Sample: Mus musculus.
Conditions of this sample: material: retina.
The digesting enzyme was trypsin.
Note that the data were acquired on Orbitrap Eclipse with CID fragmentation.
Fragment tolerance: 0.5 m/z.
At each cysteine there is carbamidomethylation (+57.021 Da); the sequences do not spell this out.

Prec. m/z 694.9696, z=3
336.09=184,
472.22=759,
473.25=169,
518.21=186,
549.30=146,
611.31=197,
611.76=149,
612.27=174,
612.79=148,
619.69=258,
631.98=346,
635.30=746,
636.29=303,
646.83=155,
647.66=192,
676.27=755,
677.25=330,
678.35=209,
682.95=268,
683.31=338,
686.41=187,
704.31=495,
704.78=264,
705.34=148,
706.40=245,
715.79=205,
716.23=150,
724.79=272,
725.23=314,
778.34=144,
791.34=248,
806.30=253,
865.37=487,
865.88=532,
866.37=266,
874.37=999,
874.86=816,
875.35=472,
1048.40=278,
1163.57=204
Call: GDYPGWDAWGGNTAYPAER
Reliability: high, 90%
Modifications: none; Formula: C94H123N25O30; Calculated mass: 2081.8868 Da; Mass error: +0.1 ppm; Intensity explained: 53%; From protein: Beta-crystallin A4 (Cryba4, Q9JJV0); Protein positions: 72-90; Taxon: Mus musculus; Neutral mass: 2081.887 Da
Fragment matches:
336.09=184 b3,
472.22=759 y4,
473.25=169 y4 M+1,
518.21=186 y10++,
549.30=146 n/a,
611.31=197 y11++,
611.76=149 n/a,
612.27=174 n/a,
612.79=148 n/a,
619.69=258 n/a,
631.98=346 n/a,
635.30=746 y5,
636.29=303 y5 M+1,
646.83=155 y12++,
647.66=192 n/a,
676.27=755 b6,
677.25=330 b6 M+1,
678.35=209 n/a,
682.95=268 n/a,
683.31=338 n/a,
686.41=187 n/a,
704.31=495 y13++,
704.78=264 n/a,
705.34=148 n/a,
706.40=245 y6,
715.79=205 b14-H2O++,
716.23=150 n/a,
724.79=272 n/a,
725.23=314 b14++,
778.34=144 n/a,
791.34=248 b7,
806.30=253 b15++,
865.37=487 n/a,
865.88=532 n/a,
866.37=266 n/a,
874.37=999 y16++,
874.86=816 n/a,
875.35=472 n/a,
1048.40=278 b9,
1163.57=204 n/a